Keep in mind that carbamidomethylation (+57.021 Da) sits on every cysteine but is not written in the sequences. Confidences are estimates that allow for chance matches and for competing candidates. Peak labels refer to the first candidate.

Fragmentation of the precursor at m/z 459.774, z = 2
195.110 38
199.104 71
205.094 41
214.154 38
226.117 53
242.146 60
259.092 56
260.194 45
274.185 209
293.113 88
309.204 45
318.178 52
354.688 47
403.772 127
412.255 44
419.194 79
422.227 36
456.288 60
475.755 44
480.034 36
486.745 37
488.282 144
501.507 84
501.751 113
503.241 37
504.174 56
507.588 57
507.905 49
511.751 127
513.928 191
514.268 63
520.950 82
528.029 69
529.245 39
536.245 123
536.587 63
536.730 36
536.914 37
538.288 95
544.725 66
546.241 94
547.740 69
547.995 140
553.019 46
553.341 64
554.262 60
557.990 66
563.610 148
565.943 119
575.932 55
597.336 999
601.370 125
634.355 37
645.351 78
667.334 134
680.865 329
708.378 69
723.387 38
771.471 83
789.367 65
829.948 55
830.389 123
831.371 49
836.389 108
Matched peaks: 274.19: y2, 488.28: y4, 601.37: y5, 771.47: y7, 205.09: b2, 318.18: b3, 645.35: b6
Likeliest peptide: FGLIVDVR
Estimated confidence: highly likely
PTMs: none; Elemental formula: C43H71N11O11; Matched intensity: 12%

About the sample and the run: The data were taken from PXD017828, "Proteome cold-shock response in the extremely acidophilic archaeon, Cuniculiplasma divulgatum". This sample is of Cuniculiplasma divulgatum origin. The protein sample was treated with trypsin for digestion.